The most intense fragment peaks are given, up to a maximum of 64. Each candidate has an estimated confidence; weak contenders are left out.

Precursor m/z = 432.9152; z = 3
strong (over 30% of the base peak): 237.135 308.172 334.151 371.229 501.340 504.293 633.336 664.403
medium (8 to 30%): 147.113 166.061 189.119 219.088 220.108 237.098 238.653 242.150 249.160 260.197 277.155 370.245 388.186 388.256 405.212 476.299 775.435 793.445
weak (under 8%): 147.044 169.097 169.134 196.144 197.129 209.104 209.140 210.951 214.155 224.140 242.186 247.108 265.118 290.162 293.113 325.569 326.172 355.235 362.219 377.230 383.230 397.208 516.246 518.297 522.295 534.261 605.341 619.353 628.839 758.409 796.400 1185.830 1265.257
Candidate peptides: {"VHAPVEYLQIK": "99%"}
Mass error: -0.0 ppm
Residues whose order the peaks leave open: V1-H2, P4-V5
Matched peaks: {"y1": 147.113, "internal AP": 169.097, "internal PV-CO": 169.134, "internal PV": 197.129, "internal HA": 209.104, "a2": 209.140, "internal LQ-CO": 214.155, "b2": 237.135, "internal LQ": 242.150, "y2-H2O": 242.186, "internal YL-CO": 249.160, "y2": 260.197, "internal EY-CO": 265.118, "internal YL": 277.155, "b3-H2O": 290.162, "internal EY": 293.113, "b3": 308.172, "internal PVE": 326.172, "internal LQI": 355.235, "y3-H2O": 370.245, "y3-NH3": 371.229, "y3": 388.256, "internal APVE": 397.208, "internal YLQ": 405.212, "a5": 476.299, "y4": 501.340, "b5": 504.293, "internal YLQI": 518.297, "y9-NH3 2+": 522.295, "a6": 605.341, "b6": 633.336, "y5": 664.403, "y6-H2O": 775.435, "y6": 793.445, "b7": 796.400}

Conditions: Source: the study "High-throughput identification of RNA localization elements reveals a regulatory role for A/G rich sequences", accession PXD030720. The material is from Mus musculus. Desthiobiotinylated in vitro transcribed RNA probes on streptavidin beads incubated with differentiated CAD or N2a cell lysate; eluates TCA-precipitated, microwave-assisted trypsin digestion; nanoAcquity UPLC with Q Exactive, HCD; MaxQuant label-free. Sample conditions: material: RNA pull-down eluate from differentiated neuronal cell lysate; extract: desthiobiotinylated RNA affinity purification. The peptides come from proteins digested with trypsin. Acquired on Q Exactive HF. Fragment peaks have been charge-reduced to 1+ wherever their charge could be determined.